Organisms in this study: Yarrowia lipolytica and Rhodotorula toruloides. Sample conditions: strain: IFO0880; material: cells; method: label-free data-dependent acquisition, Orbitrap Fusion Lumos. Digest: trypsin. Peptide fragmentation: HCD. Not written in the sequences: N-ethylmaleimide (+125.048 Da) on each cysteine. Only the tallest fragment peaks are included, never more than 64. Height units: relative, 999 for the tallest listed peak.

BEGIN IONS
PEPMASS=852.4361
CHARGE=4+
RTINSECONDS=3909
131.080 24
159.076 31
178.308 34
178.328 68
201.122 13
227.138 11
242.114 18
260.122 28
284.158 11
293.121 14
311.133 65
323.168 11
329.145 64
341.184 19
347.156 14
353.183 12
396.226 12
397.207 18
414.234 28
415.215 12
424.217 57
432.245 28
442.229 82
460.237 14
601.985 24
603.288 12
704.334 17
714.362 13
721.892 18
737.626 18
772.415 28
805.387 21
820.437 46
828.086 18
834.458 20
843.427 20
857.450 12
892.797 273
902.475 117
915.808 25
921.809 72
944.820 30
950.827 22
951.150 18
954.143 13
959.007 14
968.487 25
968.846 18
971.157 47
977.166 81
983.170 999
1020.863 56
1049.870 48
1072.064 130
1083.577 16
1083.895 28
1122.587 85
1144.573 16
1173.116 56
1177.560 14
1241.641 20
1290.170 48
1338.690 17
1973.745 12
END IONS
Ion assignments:
- a2, 131.080
- b2, 159.076
- internal SL, 201.122
- b3-H2O, 242.114
- b3, 260.122
- b4-H2O, 329.145
- b4, 347.156
- a5, 432.245
- b5-H2O, 442.229
- b5, 460.237
- y16^3, 601.985
- internal PSSPPH, 603.288
- y13^2, 721.892
- y14^2, 772.415
- y22^3, 828.086
- y24^3, 892.797
- y16^2, 902.475
- y25^3, 921.809
- y26^3, 950.827
- y17^2, 959.007
- y27^3, 983.170
- y28^3, 1020.863
- y29^3, 1049.870
- y19^2, 1072.064
- y20^2, 1122.587
- y21^2, 1173.116
- y22^2, 1241.641
- y23^2, 1290.170
- y24^2, 1338.690
Hits:
1. SATSLPSSPPHTTPELPYTSTPSSRPFLPTPR - almost certain
Formula: C152H236N40O49 | Calculated monoisotopic mass: 3405.7205 Da | Precursor error: -1.5 ppm | Protein match: ABC transporter (FGENESH: predicted gene_10.311, A0A0K3CKX5)